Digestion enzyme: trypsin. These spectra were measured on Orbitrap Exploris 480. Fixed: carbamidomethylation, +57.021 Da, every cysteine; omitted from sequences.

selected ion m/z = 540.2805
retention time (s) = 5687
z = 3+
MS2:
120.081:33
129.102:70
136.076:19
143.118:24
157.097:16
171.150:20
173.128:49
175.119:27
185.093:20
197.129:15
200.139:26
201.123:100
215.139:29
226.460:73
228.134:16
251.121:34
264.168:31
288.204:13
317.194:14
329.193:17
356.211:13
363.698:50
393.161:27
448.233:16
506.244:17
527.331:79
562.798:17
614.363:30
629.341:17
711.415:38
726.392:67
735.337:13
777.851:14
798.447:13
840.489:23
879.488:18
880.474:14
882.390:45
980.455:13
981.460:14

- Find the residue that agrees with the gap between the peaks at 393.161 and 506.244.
  They sit 113.083 apart, and that matches leucine or isoleucine (L/I) (residue mass 113.084).

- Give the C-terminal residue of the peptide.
  Arginine, i.e. R.

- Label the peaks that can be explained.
  175.119 [y1 +R], 317.194 [y3 +AA], 527.331 [y5 +PI], 264.168 [y5(2+)], 614.363 [y6 +S], 711.415 [y7 +P], 356.211 [y7(2+)], 798.447 [y8 +S], 393.161 [b3 +MFN], 506.244 [b4 +I], 448.233 [y9-H2O(2+)], 251.121 [a2], 120.081 [imm(F)]

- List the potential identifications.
  - MFNIISDSPSPIAAR	99%

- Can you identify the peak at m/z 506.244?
  The peak at m/z 506.244 comes from b4, that is, the first 4 residues (MFNI), charge 1+.

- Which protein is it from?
  Ras GTPase-activating protein 1 (RASA1, P20936), residues 914 to 928.